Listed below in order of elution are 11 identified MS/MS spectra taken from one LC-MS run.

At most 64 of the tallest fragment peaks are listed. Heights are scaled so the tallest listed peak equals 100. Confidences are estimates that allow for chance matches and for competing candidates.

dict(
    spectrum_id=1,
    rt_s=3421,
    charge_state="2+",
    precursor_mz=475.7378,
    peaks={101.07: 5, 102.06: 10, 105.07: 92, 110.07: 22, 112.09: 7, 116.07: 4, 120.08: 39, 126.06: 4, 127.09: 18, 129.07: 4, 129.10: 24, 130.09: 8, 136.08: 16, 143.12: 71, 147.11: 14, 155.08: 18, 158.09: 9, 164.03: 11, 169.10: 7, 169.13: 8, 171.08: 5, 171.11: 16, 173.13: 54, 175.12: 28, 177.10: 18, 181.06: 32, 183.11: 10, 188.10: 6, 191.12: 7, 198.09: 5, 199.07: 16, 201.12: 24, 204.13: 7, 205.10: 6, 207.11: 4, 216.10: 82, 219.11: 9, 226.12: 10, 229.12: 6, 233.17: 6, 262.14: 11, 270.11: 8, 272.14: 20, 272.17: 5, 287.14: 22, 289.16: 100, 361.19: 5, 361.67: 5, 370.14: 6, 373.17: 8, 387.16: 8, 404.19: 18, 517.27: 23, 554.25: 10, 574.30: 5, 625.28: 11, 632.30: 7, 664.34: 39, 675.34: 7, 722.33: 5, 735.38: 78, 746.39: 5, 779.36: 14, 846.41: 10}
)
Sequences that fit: {"SQAFIDNR": "near certain, 99%"}
Mods: none
Monoisotopic mass: 949.4617 Da
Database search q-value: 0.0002
Marked peaks: 101.07 imm(Q), 112.09 imm(R-NH3), 120.08 imm(F), 158.09 y1-NH3, 175.12 y1, 188.10 a2, 191.12 int. AF-CO, 198.09 b2-H2O, 199.07 b2-NH3, 201.12 int. ID-CO, 216.10 b2, 219.11 int. AF, 229.12 int. ID, 270.11 b3-NH3, 272.14 y2-NH3, 287.14 b3, 289.16 y2, 387.16 y3-NH3, 404.19 y3, 517.27 y4, 664.34 y5, 735.38 y6, 846.41 y7-NH3
Apparently also in the isolation window: GIGPAYEDK (2+), giving 147.11 y1, 171.11 b2, 262.14 y2, 554.25 y4, 625.28 y5, 722.33 y6, 779.36 y7

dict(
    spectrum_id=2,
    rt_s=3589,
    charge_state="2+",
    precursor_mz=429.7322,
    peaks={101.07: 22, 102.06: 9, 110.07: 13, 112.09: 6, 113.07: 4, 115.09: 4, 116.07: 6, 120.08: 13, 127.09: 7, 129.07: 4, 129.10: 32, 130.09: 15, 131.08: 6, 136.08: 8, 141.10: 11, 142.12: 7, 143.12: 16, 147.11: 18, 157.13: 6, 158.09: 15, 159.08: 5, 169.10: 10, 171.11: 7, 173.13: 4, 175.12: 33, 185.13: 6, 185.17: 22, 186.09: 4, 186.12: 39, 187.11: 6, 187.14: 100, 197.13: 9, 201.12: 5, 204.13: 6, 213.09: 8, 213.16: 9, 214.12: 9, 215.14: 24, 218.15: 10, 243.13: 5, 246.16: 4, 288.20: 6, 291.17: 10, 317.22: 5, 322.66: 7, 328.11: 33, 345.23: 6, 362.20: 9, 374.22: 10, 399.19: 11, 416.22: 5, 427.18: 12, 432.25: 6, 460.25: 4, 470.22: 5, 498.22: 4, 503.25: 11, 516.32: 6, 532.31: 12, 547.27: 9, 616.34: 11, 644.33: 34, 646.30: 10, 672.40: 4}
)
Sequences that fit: {"TLPDDVAK": "near certain, 99%"}
Mods: none
Monoisotopic mass: 857.4494 Da
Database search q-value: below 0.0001
Marked peaks: 129.10 y1-H2O, 130.09 y1-NH3, 147.11 y1, 187.14 a2, 197.13 b2-H2O, 201.12 y2-NH3, 215.14 b2, 218.15 y2, 317.22 y3, 322.66 y6++, 328.11 int. PDD, 427.18 int. PDDV, 432.25 y4, 498.22 int. PDDVA, 547.27 y5, 644.33 y6

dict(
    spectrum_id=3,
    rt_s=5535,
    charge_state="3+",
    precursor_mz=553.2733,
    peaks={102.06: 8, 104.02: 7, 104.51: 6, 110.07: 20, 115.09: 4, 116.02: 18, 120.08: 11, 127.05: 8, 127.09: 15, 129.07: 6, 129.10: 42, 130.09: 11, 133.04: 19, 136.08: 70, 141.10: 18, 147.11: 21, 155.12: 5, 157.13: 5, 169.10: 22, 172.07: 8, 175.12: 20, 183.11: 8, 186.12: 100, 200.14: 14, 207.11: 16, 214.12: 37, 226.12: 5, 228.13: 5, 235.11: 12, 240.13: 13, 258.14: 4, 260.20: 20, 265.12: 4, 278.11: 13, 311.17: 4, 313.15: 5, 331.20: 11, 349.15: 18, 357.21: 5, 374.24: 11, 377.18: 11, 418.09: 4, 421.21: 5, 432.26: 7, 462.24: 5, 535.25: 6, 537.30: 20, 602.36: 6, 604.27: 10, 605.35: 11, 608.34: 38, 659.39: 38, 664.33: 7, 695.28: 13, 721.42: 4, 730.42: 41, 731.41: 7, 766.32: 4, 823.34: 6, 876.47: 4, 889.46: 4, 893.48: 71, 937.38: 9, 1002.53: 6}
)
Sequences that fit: {"KEYGGC[Carbamidomethyl]AGNIAYNLK": "near certain, 99%"}
Mods: carbamidomethylation on C6
Monoisotopic mass: 1656.7930 Da
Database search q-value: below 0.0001
Marked peaks: 102.06 imm(E), 129.10 y1-H2O, 130.09 y1-NH3, 133.04 imm(C(cam)), 136.08 imm(Y), 147.11 y1, 240.13 b2-H2O, 258.14 b2, 260.20 y2, 278.11 int. YGG, 349.15 int. AYN, 357.21 y3-NH3, 374.24 y3, 421.21 b3, 462.24 int. NIAY, 535.25 b5, 537.30 y4, 608.34 y5, 695.28 b6, 721.42 y6, 766.32 b7, 823.34 b8, 937.38 b9
Apparently also in the isolation window: NVYAGGIGTVR (2+), giving 175.12 y1, 214.12 b2, 377.18 b3, 432.26 y4, 602.36 y6, 659.39 y7, 730.42 y8, 893.48 y9

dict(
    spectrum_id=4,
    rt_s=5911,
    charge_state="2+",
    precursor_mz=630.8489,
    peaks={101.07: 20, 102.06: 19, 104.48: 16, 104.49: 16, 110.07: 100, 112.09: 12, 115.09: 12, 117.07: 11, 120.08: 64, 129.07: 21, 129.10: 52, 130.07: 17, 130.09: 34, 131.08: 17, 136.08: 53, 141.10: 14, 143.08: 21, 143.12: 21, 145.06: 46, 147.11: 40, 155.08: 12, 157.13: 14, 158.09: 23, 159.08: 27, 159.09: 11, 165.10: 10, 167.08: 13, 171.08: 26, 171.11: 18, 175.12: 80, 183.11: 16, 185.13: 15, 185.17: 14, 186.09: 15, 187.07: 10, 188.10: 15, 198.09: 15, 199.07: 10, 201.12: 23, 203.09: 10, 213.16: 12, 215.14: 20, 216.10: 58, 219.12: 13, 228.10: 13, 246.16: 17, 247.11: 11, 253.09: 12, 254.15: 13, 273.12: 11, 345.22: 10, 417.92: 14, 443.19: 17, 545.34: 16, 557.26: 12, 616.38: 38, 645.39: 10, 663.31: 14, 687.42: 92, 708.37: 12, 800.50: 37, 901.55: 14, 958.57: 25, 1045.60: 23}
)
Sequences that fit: {"SGASGTIAATVVAR": "near certain, 99%"}
Mods: none
Monoisotopic mass: 1259.6834 Da
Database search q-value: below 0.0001
Marked peaks: 112.09 imm(R-NH3), 117.07 a2, 145.06 b2, 158.09 y1-NH3, 175.12 y1, 188.10 a3, 198.09 b3-H2O, 216.10 b3, 246.16 y2, 273.12 int. GASG, 345.22 y3, 443.19 b6-H2O, 545.34 y5, 616.38 y6, 687.42 y7, 800.50 y8, 901.55 y9, 958.57 y10, 1045.60 y11

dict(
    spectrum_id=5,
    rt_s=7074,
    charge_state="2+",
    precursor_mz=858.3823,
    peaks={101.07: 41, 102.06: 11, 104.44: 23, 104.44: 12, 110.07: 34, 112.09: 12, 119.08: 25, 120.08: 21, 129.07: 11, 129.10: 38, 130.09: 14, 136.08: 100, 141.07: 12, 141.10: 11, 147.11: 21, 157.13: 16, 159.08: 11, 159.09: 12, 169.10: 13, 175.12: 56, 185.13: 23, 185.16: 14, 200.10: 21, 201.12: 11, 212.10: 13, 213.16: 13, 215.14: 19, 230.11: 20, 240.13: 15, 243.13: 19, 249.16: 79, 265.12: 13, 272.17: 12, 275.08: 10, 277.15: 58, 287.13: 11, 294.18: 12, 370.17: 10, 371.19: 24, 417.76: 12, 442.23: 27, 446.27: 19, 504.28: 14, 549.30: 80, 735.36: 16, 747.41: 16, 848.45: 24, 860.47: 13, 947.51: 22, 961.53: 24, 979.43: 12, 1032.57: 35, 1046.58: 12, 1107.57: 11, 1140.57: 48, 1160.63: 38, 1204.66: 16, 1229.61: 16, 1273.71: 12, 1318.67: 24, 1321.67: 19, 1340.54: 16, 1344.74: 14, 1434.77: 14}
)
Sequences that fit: {"YLVC[Carbamidomethyl]NSDEGEPGTFK": "near certain, 99%"}
Mods: carbamidomethylation on C4
Monoisotopic mass: 1714.7509 Da
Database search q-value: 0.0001
Marked peaks: 102.06 imm(E), 120.08 imm(F), 129.10 y1-H2O, 130.09 y1-NH3, 136.08 imm(Y), 147.11 y1, 249.16 a2, 277.15 b2, 294.18 y2, 549.30 y5, 735.36 y7, 979.43 y9, 1340.54 y12

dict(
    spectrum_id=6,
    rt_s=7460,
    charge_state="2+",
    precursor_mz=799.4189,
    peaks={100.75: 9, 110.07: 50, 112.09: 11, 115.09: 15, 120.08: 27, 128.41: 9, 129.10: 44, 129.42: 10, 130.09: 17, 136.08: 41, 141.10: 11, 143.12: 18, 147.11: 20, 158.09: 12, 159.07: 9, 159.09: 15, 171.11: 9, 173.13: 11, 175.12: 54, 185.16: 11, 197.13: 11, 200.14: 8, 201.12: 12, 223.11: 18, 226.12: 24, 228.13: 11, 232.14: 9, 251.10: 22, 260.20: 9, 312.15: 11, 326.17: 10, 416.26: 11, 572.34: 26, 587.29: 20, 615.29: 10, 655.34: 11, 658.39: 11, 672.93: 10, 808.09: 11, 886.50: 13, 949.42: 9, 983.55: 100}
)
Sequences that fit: {"SYLNHPVEIEVAAR": "very likely, 90%"}
Mods: none
Monoisotopic mass: 1596.8260 Da
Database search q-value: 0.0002
Marked peaks: 110.07 imm(H), 112.09 imm(R-NH3), 136.08 imm(Y), 143.12 int. VA-CO, 158.09 y1-NH3, 171.11 int. VA, 175.12 y1, 197.13 int. PV, 223.11 a2, 228.13 int. LN, 251.10 b2, 326.17 int. PVE, 416.26 y4, 587.29 a5, 615.29 b5, 658.39 y6, 886.50 y8, 983.55 y9

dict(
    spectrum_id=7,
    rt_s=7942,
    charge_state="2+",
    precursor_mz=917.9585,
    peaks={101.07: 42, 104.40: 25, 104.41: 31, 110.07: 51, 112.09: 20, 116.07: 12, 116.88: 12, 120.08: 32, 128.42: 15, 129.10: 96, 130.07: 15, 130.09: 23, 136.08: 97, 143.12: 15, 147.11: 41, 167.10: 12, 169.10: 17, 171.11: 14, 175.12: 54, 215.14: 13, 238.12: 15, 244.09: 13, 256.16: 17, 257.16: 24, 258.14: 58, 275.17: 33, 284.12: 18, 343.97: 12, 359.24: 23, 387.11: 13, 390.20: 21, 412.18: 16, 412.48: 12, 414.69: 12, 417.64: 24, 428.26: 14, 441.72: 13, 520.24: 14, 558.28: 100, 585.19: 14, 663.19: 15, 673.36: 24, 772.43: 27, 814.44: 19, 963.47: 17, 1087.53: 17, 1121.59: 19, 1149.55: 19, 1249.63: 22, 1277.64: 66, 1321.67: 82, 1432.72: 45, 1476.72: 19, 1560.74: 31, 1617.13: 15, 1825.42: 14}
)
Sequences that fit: {"RDQFTLAMSVQPADQK": "very likely, 90%"}
Mods: none
Monoisotopic mass: 1833.9043 Da
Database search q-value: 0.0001
Marked peaks: 101.07 imm(Q), 112.09 imm(R-NH3), 120.08 imm(F), 129.10 y1-H2O, 130.09 y1-NH3, 147.11 y1, 257.16 y2-H2O, 258.14 y2-NH3, 275.17 y2, 284.12 int. PAD, 390.20 y3, 412.18 int. QPAD, 558.28 y5, 963.47 b8, 1149.55 b10, 1249.63 a11, 1277.64 b11, 1560.74 b14

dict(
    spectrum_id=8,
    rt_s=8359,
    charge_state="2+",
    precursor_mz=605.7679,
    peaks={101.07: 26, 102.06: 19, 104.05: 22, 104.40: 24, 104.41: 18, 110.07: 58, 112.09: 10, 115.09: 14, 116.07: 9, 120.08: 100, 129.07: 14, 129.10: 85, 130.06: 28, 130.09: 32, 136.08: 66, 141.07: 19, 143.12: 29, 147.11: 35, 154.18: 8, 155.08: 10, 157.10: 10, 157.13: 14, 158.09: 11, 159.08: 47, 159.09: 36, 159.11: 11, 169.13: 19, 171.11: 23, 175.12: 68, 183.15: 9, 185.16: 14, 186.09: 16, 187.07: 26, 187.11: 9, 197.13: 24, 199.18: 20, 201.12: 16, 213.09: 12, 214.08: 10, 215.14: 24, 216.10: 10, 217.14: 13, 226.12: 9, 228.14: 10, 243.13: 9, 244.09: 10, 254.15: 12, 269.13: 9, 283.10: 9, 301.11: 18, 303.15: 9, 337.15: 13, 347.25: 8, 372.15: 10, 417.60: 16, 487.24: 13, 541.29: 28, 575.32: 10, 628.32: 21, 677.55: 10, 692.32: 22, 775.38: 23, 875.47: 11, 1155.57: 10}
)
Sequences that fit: {"DAGGAFSPWM[Oxidation]R": "near certain, 99%"}
Mods: oxidation on M10
Monoisotopic mass: 1209.5237 Da
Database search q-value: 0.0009
Marked peaks: 104.05 imm(M), 112.09 imm(R-NH3), 120.08 imm(F), 158.09 y1-NH3, 159.08 a2, 159.09 imm(W), 175.12 y1, 186.09 int. AGG, 187.07 b2, 216.10 a3, 244.09 b3, 283.10 b4-H2O, 301.11 b4, 372.15 b5, 541.29 y4-CH4SO, 628.32 y5-CH4SO, 692.32 y5, 775.38 y6-CH4SO

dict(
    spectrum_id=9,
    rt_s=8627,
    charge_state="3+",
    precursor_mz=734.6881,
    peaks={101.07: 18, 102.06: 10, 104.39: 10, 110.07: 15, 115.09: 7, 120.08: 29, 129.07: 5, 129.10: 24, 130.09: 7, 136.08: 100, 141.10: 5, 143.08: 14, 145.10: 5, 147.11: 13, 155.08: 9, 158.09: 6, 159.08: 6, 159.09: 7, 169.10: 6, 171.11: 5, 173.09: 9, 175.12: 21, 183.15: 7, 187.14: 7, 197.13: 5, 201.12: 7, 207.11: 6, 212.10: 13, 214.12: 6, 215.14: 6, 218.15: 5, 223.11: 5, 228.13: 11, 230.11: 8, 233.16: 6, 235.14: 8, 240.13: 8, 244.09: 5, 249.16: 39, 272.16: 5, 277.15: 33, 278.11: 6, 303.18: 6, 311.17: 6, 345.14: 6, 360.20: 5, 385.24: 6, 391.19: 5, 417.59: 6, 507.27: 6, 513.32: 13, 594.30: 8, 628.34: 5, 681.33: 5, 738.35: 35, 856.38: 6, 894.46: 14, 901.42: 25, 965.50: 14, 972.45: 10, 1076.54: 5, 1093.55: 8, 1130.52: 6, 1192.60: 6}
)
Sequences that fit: {"AAATNSDGSVVVGTAYGSSFGGAR": "near certain, 99%"}
Mods: none
Monoisotopic mass: 2201.0349 Da
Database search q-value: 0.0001
Marked peaks: 101.07 int. GA-CO, 115.09 a2, 120.08 imm(F), 129.07 int. GA, 136.08 imm(Y), 143.08 b2, 145.10 int. AT-CO, 155.08 int. AT-H2O, 158.09 y1-NH3, 159.08 int. GT, 173.09 int. AT, 175.12 y1, 212.10 int. GTA-H2O, 214.12 b3, 230.11 int. GTA, 303.18 y3, 360.20 y4, 385.24 int. SVVV, 507.27 y5, 594.30 y6, 681.33 y7, 738.35 y8, 856.38 b10-H2O, 901.42 y9, 972.45 y10, 1130.52 y12

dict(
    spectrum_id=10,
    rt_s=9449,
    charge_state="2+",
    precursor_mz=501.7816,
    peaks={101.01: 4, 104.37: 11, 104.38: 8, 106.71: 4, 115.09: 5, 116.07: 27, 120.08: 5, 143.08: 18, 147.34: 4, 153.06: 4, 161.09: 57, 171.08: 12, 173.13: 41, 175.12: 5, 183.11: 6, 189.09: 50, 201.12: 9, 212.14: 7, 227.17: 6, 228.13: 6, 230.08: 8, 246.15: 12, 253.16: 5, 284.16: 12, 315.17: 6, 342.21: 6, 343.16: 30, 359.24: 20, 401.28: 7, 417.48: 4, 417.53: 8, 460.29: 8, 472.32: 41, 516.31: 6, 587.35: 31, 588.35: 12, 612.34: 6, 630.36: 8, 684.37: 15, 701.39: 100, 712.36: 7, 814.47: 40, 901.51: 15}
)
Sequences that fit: {"TSINDLLRA": "near certain, 99%"}
Mods: none
Monoisotopic mass: 1001.5506 Da
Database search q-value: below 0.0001
Marked peaks: 161.09 a2, 171.08 b2-H2O, 173.13 int. SI-CO, 183.11 int. SI-H2O, 189.09 b2, 201.12 int. SI, 227.17 int. LL, 228.13 int. IN, 230.08 int. ND, 246.15 y2, 284.16 b3-H2O, 315.17 int. SIN, 342.21 y3-NH3, 343.16 int. IND, 359.24 y3, 472.32 y4, 587.35 y5, 684.37 y6-NH3, 701.39 y6, 814.47 y7, 901.51 y8

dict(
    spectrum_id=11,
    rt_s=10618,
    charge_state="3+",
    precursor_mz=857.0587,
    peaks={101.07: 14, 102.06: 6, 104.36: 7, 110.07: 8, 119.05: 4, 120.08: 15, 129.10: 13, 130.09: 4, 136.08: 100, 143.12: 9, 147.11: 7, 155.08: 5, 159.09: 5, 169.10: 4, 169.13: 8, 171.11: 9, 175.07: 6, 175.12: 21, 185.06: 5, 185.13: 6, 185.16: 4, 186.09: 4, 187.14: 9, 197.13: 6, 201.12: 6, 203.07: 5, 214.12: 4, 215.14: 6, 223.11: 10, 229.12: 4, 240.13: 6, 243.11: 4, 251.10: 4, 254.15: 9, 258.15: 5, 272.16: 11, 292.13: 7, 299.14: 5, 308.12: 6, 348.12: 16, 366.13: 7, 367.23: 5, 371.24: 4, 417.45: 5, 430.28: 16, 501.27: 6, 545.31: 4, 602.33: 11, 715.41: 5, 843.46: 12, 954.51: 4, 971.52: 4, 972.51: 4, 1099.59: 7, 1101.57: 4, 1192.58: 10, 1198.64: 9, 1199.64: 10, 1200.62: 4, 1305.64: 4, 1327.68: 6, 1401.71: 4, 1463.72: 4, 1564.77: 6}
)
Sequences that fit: {"DSYYQNYATGTLGYEWRPEQK": "near certain, 99%"}
Mods: none
Monoisotopic mass: 2568.1557 Da
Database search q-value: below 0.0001
Marked peaks: 101.07 imm(Q), 102.06 imm(E), 129.10 y1-H2O, 130.09 y1-NH3, 136.08 imm(Y), 147.11 y1, 159.09 imm(W), 175.07 a2, 185.06 b2-H2O, 203.07 b2, 258.15 y2-NH3, 348.12 b3-H2O, 366.13 b3, 501.27 y4, 1192.58 y9, 1463.72 y12, 1564.77 y13
Apparently also in the isolation window: GLTLEVQQQLGDGVVR (2+), giving 171.11 b2, 175.12 y1, 272.16 b3, 430.28 y4, 545.31 y5, 602.33 y6, 715.41 y7, 971.52 y9, 1099.59 y10

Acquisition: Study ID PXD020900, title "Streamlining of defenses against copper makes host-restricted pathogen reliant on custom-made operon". The biological source of the sample is Bordetella bronchiseptica. Sample conditions: material: cells; medium: Stainer-Scholte medium. The peptides result from digestion with trypsin. The experiment used Q Exactive as its mass spectrometer.